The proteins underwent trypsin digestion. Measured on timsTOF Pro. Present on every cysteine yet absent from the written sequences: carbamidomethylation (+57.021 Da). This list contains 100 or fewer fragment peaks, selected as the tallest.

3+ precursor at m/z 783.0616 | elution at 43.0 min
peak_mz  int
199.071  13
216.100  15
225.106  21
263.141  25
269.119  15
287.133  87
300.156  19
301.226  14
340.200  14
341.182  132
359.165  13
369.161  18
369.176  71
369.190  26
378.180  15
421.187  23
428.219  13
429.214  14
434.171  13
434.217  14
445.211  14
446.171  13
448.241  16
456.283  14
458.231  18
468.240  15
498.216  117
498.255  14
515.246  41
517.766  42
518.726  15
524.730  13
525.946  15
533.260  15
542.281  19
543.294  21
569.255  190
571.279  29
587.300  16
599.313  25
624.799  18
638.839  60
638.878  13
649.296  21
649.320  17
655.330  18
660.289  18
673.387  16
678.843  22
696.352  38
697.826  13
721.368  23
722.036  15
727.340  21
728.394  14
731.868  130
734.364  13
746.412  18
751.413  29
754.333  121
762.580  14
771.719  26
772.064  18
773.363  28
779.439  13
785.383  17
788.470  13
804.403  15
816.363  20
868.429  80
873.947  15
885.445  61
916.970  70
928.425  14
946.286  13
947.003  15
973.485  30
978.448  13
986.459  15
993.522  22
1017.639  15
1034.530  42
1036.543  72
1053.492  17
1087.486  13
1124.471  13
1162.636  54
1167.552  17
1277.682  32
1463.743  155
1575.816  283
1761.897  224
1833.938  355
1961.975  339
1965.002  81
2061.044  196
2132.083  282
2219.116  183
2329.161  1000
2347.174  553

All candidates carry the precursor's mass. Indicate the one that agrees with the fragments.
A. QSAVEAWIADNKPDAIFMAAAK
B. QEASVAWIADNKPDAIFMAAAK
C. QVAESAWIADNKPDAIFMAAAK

Which one? A, QSAVEAWIADNKPDAIFMAAAK.

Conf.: 0.99
Peak annotations: 199.071 (b2-NH3), 216.100 (b2), 287.133 (b3), 300.156 (internal AVE), 340.200 (internal NKP), 341.182 (internal KPD), 369.176 (b4-NH3), 421.187 (internal FMAA), 498.216 (b5-NH3), 515.246 (b5), 517.766 (y10++), 569.255 (b6-NH3), 638.839 (y12++), 696.352 (y13++), 731.868 (y14++), 751.413 (y7), 885.445 (b8), 916.970 (y17++), 1034.530 (y10), 1053.492 (b10-H2O), 1162.636 (y11), 1575.816 (y15), 1761.897 (y16), 1961.975 (y18), 2061.044 (y19), 2132.083 (y20), 2219.116 (y21), 2347.174 (p)